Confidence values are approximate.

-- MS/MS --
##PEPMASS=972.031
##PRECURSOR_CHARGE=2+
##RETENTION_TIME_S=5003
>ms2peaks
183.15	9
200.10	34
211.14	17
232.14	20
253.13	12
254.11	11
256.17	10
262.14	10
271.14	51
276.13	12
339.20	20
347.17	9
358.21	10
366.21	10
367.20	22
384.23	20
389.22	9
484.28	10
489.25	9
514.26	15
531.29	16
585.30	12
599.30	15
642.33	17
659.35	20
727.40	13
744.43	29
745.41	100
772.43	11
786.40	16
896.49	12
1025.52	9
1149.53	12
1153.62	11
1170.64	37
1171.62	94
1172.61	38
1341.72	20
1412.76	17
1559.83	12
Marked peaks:
  183.15 LP-CO internal
  200.10 b2
  211.14 LP internal
  253.13 b3-H2O
  254.11 b3-NH3
  256.17 AAI internal
  262.14 y2
  271.14 b3
  276.13 FAG internal
  339.20 AGLP internal
  366.21 b4-H2O
  367.20 b4-NH3
  384.23 b4
  389.22 IFAG internal
  484.28 PATTL internal
  514.26 b5-NH3
  531.29 b5
  585.30 b6-NH3
  642.33 b7-NH3
  659.35 b7
  727.40 y7-H2O
  745.41 y7
  772.43 b8
  1153.62 y11-H2O
  1171.62 y11
  1341.72 y13
  1412.76 y14
  1559.83 y15
Candidates, best first:
- QAAIFAGLPETVPATTLN[Deamidated]K | high, 98%
Share of listed intensity explained: 74%; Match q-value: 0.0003; From protein: acetyl-CoA C-acetyltransferase (MXAN_3791, Q1D5V0); Protein positions: 69-87; Protein's organism: Myxococcus xanthus

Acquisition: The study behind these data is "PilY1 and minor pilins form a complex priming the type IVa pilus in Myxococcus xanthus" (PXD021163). Sample species: Myxococcus xanthus DK 1622. Recorded for this sample: strain: DK1622 derivative. The protease here was trypsin. The spectra were recorded on Q Exactive.